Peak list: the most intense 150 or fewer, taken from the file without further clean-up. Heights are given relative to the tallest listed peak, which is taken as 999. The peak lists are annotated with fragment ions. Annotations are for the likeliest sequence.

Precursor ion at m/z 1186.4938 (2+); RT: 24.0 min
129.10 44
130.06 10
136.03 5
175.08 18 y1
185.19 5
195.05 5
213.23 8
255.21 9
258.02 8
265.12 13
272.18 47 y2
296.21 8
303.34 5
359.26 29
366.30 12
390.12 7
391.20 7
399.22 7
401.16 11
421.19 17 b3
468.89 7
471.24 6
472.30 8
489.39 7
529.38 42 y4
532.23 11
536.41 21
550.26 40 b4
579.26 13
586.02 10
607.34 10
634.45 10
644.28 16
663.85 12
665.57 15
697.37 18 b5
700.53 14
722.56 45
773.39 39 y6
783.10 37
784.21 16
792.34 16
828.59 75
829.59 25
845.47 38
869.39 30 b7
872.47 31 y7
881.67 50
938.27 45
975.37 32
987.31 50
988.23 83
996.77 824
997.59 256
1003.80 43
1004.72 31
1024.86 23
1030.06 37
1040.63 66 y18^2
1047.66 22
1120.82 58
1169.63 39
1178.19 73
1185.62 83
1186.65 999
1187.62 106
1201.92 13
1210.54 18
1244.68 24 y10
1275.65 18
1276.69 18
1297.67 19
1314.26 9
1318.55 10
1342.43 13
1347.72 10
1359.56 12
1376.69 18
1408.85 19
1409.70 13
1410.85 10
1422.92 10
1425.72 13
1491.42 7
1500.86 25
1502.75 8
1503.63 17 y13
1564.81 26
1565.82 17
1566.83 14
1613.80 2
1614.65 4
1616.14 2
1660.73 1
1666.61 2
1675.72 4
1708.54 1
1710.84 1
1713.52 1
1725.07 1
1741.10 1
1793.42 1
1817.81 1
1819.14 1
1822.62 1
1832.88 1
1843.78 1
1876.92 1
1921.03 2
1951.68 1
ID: YEKEFGDGSDENEVEDQEPR, confident, 99%
Modified residues: none
Calculated monoisotopic mass: 2370.9724 Da
Share of listed intensity explained: 9%
Cleavages seen: 11 of 19
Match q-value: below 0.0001
Species: Mus musculus

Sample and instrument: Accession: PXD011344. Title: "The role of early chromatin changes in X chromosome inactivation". Taxon: Mus musculus. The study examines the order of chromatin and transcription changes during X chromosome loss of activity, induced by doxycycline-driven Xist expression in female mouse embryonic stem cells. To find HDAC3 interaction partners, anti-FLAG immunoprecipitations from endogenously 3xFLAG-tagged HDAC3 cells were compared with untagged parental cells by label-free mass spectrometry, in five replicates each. Conditions of this sample: strain: TX1072 female embryonic stem cell line or derived clone; material: embryonic stem cell nuclear extract; extract: anti-FLAG immunoprecipitation, on-bead digest. The peptides result from digestion with trypsin. MS2 spectra: HCD, acquired on Orbitrap Fusion. Fragment m/z values are accurate only to about 0.5.